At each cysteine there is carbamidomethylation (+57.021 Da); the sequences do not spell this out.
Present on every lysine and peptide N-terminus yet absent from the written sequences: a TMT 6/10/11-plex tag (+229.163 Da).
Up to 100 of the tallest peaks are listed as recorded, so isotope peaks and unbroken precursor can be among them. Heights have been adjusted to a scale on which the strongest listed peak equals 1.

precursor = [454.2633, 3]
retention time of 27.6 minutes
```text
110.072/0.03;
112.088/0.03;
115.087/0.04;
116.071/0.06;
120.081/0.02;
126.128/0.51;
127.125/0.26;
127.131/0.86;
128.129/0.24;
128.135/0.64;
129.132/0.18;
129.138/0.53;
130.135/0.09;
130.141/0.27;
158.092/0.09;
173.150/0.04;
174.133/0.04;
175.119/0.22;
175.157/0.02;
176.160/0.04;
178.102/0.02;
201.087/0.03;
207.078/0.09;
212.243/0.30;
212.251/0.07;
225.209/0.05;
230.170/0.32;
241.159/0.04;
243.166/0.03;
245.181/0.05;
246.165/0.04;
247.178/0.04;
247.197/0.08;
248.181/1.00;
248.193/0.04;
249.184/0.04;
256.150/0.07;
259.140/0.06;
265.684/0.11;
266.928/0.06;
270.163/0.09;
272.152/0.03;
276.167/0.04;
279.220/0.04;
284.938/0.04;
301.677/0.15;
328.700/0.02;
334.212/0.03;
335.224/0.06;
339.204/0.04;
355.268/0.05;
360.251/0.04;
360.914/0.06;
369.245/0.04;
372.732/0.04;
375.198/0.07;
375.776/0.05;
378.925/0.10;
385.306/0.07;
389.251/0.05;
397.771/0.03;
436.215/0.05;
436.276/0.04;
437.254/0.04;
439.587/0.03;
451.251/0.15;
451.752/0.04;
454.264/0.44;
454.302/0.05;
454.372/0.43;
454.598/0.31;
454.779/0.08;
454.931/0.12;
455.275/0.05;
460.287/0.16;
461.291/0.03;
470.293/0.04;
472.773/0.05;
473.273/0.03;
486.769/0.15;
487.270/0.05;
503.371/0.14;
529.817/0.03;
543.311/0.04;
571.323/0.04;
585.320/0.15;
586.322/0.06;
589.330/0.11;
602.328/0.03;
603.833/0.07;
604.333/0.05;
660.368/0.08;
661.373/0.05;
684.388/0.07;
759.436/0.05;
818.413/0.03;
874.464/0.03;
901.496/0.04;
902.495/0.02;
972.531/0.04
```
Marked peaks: 175.12: y1 +R; 276.17: y2 +T; 389.25: y3 +L; 460.29: y4 +A; 589.33: y5 +E; 660.37: y6 +A; 759.44: y7 +V; 874.46: y8 +D; 301.68: b3++ +TRD; 901.50: b6 +VAE; 451.25: b6++; 972.53: b7 +A; 486.77: b7++; 543.31: b8++ +L; 158.09: y1-NH3; 259.14: y2-NH3; 571.32: y5-H2O; 470.29: b2-NH3; 585.32: b3-NH3; 684.39: b4-NH3; 454.26: prec+++; 112.09: immonium R-NH3; 230.17: whole tag; 126.13: reporter; 127.13: reporter; 127.13: reporter; 128.13: reporter; 128.14: reporter; 129.13: reporter; 129.14: reporter; 130.14: reporter; 130.14: reporter; 451.75: b6++ 13C; 454.60: prec+++ 13C; 454.93: prec+++ 13C2; 461.29: y4 13C; 487.27: b7++ 13C; 586.32: b3-NH3 13C; 661.37: y6 13C; 902.50: b6 13C
Leading candidate: TRDVAEALTR (confidence 99%)
Mods: only the fixed ones
Molecular formula: C54[13C]4H102N17[15N]O19
Error: +0.6 ppm
Bonds covered: 8 of 9
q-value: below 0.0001
From protein: Large ribosomal subunit protein uL4 (rplD, Q31L08)
Position in protein: 136-145
Order not shown by the fragments: T1-R2

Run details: Organism(s): Synechococcus elongatus PCC 7942 = FACHB-805. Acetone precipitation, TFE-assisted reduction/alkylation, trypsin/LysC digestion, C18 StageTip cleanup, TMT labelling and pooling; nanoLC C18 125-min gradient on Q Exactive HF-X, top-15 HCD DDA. Experimental condition: strain: PCC 7942; method: TMT labelling, nanoLC-MS/MS Q Exactive HF-X, HCD DDA; mixed conditions: uninduced, 2 h induced, 4 h induced degron system (3 replicates each). Protease: trypsin.